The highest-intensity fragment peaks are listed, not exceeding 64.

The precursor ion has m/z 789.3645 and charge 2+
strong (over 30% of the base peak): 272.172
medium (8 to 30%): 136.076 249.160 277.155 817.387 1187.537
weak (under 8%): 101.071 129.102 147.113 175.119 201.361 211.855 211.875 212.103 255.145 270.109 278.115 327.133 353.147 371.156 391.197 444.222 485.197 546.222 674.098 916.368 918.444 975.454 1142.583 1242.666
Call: IYNPDGTPFEGDPR
Confidence in the match: almost certain, 99%
Alternatives: none
Modified residues: none; Formula: C70H100N18O24; Theoretical neutral mass: 1576.7158 Da; Share of listed intensity explained: 89%; Backbone bonds with an ion: 8 of 13; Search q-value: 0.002; Protein: Glutamine synthetase (glnA, P12425); Location: 96-109; Species: Bacillus subtilis; Observed mass: 1576.714 Da; Termini: one end was not made by the enzyme; Order not shown by the fragments: I1-Y2, P4-D5, P8-E10, G11-D12
Ion assignments: 136.076 is Imm-Y, 175.119 is y1, 212.103 is internal-NP, 249.160 is a2, 255.145 is y2-NH3, 270.109 is internal-PDG, 272.172 is y2, 277.155 is b2, 278.115 is internal-YN, 327.133 is internal-NPD, 371.156 is internal-PDGT, 391.197 is b3, 444.222 is y4, 546.222 is internal-PFEGD, 817.387 is y7, 918.444 is y8, 975.454 is y9, 1187.537 is y11

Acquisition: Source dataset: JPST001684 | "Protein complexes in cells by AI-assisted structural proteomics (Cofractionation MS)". Sample: Bacillus subtilis subsp. subtilis str. 168. The sample: strain: 168. Protease used: trypsin. Source instrument: Q Exactive.